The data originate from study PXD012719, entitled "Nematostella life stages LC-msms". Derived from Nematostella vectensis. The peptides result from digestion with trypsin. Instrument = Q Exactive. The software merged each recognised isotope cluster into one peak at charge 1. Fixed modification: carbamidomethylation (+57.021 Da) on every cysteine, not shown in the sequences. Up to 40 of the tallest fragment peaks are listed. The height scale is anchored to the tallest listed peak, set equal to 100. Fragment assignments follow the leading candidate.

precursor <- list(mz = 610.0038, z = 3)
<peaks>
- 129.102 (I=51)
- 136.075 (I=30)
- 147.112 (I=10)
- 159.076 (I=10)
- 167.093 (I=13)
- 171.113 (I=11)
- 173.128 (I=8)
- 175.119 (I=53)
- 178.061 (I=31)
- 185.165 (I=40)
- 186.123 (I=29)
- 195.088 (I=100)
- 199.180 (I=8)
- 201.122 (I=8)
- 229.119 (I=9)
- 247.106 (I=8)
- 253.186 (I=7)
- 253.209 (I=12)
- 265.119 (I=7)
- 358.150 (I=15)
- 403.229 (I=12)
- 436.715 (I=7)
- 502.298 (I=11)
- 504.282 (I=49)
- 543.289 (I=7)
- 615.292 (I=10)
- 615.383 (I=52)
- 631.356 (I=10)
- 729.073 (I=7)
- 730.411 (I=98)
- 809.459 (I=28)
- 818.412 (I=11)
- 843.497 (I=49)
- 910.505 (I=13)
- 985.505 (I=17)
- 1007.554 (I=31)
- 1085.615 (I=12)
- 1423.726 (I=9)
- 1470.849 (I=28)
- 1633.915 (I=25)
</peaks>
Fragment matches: [(195.088, "b2"), (730.411, "y6"), (175.119, "y1"), (615.383, "y5"), (843.497, "y7"), (136.075, "immonium Y"), (186.123, "int. GK"), (1470.849, "y13"), (1633.915, "y14"), (985.505, "b9"), (358.150, "b3"), (167.093, "a2"), (403.229, "y3"), (1085.615, "y9"), (502.298, "y4"), (615.292, "b6"), (229.119, "int. ID"), (173.128, "int. TV-CO"), (201.122, "int. TV"), (247.106, "int. YT-H2O"), (436.715, "b8²⁺"), (265.119, "int. YT")]
Best candidate: GHYTVGKEIIDLVLDR
Probability correct: 50%
Other possibilities: GHYTVGKELIDLVLDR (confidence 50%)
The sequence fits with Ile and with Leu.
Precursor neutral mass: 1826.990 Da